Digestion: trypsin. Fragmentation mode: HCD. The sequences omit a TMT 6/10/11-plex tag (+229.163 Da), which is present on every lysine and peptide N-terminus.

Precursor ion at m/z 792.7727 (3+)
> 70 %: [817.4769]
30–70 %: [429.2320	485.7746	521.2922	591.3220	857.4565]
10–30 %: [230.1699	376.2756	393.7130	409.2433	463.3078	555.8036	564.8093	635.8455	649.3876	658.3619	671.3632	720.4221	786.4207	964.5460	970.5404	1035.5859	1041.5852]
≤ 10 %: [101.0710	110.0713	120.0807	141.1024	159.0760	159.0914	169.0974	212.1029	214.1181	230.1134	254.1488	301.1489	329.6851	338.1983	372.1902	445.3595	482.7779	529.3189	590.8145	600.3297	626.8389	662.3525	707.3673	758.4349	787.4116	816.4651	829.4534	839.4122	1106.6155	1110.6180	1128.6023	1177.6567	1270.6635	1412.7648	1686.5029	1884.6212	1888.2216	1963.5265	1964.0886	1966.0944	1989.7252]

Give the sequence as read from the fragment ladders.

At charge 3+, a precursor m/z of 792.7727 gives a neutral mass of 2375.296 Da.

We read the y series from the C-terminus, starting from water plus a proton (19.018):
y1 376.2756: +357.2578 = K(+229.16)
y2 463.3078: +87.0322 = S
y3 649.3876: +186.0798 = W
y4 720.4221: +71.0345 = A
y5 817.4769: +97.0548 = P
y6 964.5460: +147.0691 = F
y7 1035.5859: +71.0399 = A
y8 1106.6155: +71.0296 = A
y9 1177.6567: +71.0412 = A
From: last y ion; to: whole peptide (MH+); difference: 1198.65 = residues left unassigned

Reading the b ions from the N-terminus, with a proton (1.007) as the start:
b ion 529.3189: +528.3116 = a gap that may be L/I + W, after taking off the terminal +229.16 (this step gives no order)
b ion 658.3619: +129.0430 = E
b ion 786.4207: +128.0588 = Q
b ion 857.4565: +71.0358 = A
b ion 970.5404: +113.0839 = L/I
b ion 1041.5852: +71.0448 = A
b ion 1128.6023: +87.0171 = S
b ion 1412.7648: +284.1625 = a gap that may be Q + R (this step gives no order)

Between the cleavages of b 1128.6023 and y 1177.6567, by the precursor mass: 71.05 = A

So far the sequence reads (528.3116 Da)EQALASAAAAFPAWSK, with masses in place of the unread parts. Read L as L or I.

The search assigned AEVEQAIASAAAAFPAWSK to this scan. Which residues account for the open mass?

528.3116 Da is [TMT6plex]-AEV, whose residues add up to 528.311.
Whole peptide: calculated 2375.289 Da, measured 2375.296.

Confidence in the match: 99%
Peak labels: y1 = 376.28, y2 = 463.31, y3 = 649.39, y4 = 720.42, y5 = 817.48, y5++ = 409.24, y6 = 964.55, y6++ = 482.78, y7 = 1035.59, y8 = 1106.62, y9 = 1177.66, b3 = 529.32, b4 = 658.36, b5 = 786.42, b6 = 857.46, b7 = 970.54, b8 = 1041.59, b9 = 1128.60, b13 = 1412.76, PA-CO internal = 141.10, AS internal = 159.08, PA internal = 169.10, ASA-H2O internal = 212.10, AAA internal = 214.12, ASA internal = 230.11, ASAA internal = 301.15, imm(Q) = 101.07, imm(F) = 120.08, imm(W) = 159.09, tag ion = 230.17